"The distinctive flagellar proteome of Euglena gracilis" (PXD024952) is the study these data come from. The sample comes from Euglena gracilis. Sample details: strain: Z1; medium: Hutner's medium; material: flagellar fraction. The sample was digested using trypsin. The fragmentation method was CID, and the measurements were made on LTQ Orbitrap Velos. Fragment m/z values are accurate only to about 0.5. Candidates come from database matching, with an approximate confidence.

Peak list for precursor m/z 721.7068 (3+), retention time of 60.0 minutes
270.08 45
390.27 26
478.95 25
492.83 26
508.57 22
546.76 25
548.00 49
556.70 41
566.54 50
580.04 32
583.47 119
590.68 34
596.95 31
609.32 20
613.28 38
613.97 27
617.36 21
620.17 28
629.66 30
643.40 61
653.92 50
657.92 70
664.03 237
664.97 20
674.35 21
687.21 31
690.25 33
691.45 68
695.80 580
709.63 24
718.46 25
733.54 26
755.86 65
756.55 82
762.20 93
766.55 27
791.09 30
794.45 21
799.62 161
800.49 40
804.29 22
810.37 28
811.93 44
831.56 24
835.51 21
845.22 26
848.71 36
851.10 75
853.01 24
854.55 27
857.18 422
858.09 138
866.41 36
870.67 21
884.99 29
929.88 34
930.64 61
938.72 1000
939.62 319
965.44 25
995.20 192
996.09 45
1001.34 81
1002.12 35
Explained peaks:
- 643.40: y5
- 756.55: y6 +L
- 870.67: y7 +N
- 799.62: y14++
- 857.18: y15++ +D
- 566.54: b5
- 766.55: b7 +SL
- 695.80: b13-H2O++
- 664.03: y11++ or y17+++
- 938.72: y16++ or b9
- 995.20: y17++ or b18++
Best match: SSIYDSLATLQNNLPGE(cam)KR [50%] or SSIYDSLATLQNNLPGEK(cam)R [20%]
Precursor neutral mass: 2162.099 Da